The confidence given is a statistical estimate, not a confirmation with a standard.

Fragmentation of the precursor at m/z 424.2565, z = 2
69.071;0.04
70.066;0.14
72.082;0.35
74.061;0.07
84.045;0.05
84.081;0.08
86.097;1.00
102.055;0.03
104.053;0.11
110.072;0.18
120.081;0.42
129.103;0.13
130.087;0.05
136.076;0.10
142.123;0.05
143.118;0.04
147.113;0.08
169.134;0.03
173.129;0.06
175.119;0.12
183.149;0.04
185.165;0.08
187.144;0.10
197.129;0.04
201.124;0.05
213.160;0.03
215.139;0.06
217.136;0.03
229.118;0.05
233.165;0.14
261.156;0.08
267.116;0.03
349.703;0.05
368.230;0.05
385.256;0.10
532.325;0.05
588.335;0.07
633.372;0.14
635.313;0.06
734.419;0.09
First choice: ITTFPIR
Conf.: very strong, 99%
Modifications: none; Calculated mass: 846.4963 Da; Mass error: +2.5 ppm; Share of listed intensity explained: 53%; Backbone bonds with an ion: 5 of 6; Residues whose order the peaks leave open: P5-I6
Annotated peaks: 86.097 = imm. L/I, 120.081 = imm. F, 633.372 = y5, 70.066 = imm. P, 175.119 = y1, 187.144 = a2, 385.256 = y3, 734.419 = y6, 74.061 = imm. T, 215.139 = b2, 368.230 = y3-NH3, 532.325 = y4, 197.129 = b2-H2O

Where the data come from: Digest: trypsin. Which fragmentation method? HCD.